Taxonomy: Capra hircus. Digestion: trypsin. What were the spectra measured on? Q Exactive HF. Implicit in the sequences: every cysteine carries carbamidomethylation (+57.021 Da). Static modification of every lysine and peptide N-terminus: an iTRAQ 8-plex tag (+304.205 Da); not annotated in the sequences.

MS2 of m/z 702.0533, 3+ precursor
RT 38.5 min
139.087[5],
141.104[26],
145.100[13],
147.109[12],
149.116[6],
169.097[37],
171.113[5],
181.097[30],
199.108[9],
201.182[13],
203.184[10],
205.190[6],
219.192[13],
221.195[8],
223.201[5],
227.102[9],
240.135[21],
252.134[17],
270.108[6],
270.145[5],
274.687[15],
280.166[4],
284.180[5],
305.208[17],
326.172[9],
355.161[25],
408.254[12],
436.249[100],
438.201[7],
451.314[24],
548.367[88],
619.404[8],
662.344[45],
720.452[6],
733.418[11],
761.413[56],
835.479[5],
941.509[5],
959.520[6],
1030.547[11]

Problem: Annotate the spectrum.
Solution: 451.314 -> y1; 548.367 -> y2; 274.687 -> y2^2; 619.404 -> y3; 720.452 -> y4; 835.479 -> y5; 436.249 -> b1; 662.344 -> b3; 761.413 -> b4; 959.520 -> b6; 1030.547 -> b7; 941.509 -> b6-18; 408.254 -> a1; 733.418 -> a4; 169.097 -> int AP; 171.113 -> int PT-28; 181.097 -> int PT-18; 199.108 -> int PT; 227.102 -> int PE; 240.135 -> int APA; 252.134 -> int PTA-18; 270.145 -> int PTA; 326.172 -> int PEV; 355.161 -> int PAAD; 305.208 -> whole tag

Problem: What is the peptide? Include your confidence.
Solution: MPEVPTAPAADTAPK (confidence 99%)

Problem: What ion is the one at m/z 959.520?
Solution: For m/z 959.520, the assignment is b6: the first 6 residues (MPEVPT), charge 1+.

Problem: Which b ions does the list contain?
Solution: b1, b3, b4, b6 and b7.

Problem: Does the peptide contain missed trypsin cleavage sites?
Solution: No.